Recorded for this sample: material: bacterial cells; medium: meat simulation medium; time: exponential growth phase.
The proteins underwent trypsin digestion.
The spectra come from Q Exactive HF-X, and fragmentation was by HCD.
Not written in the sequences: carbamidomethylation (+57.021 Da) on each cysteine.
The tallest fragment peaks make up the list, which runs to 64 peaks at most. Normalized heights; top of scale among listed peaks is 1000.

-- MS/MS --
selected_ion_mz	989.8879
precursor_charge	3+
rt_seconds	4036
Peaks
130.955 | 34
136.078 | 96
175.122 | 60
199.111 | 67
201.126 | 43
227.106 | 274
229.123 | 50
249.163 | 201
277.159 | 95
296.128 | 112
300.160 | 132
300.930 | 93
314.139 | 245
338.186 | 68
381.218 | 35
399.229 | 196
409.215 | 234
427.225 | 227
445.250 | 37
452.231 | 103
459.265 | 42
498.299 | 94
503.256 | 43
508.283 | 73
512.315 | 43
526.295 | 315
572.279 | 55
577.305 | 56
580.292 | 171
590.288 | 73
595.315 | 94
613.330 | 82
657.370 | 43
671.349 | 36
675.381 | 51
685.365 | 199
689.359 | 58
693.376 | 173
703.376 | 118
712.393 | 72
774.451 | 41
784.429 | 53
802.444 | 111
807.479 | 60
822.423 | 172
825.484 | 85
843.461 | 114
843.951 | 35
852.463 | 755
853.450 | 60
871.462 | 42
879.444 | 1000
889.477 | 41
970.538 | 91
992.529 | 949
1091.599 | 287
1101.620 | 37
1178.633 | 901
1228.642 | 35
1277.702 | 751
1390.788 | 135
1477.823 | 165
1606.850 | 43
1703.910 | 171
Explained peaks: y15++ = 807.48, y22++ = 1178.63, b2 +DI = 229.12, b3 +A = 300.16, b4 +V = 399.23, b5 +L = 512.32, y8-NH3 = 784.43, b4-H2O = 381.22, a2 = 201.13
Rank 1: DIAVLVNNEVTNATLEDIIKENAGGLLK isolated at M+1
Conf.: 0.50
Other candidates: n/a
Neutral mass: 2966.642 Da (M+1 peak)